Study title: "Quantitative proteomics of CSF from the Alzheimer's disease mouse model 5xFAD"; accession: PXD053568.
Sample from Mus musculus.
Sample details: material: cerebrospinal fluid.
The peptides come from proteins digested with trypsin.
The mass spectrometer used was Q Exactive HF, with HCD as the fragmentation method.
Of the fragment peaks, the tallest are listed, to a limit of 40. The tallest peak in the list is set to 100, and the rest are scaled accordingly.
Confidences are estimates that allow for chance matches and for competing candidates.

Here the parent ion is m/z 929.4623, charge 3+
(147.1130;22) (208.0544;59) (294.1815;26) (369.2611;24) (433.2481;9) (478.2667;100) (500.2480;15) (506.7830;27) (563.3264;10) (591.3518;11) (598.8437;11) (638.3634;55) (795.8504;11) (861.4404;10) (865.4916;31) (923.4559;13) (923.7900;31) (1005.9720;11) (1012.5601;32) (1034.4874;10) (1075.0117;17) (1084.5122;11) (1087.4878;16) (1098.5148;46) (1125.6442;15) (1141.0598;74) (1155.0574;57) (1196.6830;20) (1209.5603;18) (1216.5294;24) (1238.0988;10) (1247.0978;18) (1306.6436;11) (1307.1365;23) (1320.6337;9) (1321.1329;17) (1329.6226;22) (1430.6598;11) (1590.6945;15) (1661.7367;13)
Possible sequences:
  LVRPGDINFLAC[Carbamidomethyl]TLEC[Carbamidomethyl]EGQLPSFK with a sodium ion in place of a proton (+21.982 Da) (unlocalised): fairly confident
Protein: Proenkephalin-A (Penk, P22005); Residues: 37-60; Neutral mass: 2785.365 Da
Marked peaks:
y1: 147.1130
y2: 294.1815
b3: 369.2611
b8 2+: 433.2481
y4: 478.2667
b9 2+: 506.7830
b10 2+: 563.3264
y5: 591.3518
b11 2+: 598.8437
b6: 638.3634
y13 2+: 795.8504
b8: 865.4916
p-H2O 3+: 923.4559
p-NH3 3+: 923.7900
b17 2+: 1005.9720
b9: 1012.5601
b18 2+: 1034.4874
y18 2+: 1075.0117
y9: 1087.4878
b19 2+: 1098.5148
b10: 1125.6442
b20 2+: 1155.0574
b11: 1196.6830
y21 2+: 1209.5603
y10: 1216.5294
b22-H2O 2+: 1238.0988
b22 2+: 1247.0978
b23 2+: 1320.6337
b23 2+ isotope: 1321.1329
y11: 1329.6226
y12: 1430.6598
y13: 1590.6945
y14: 1661.7367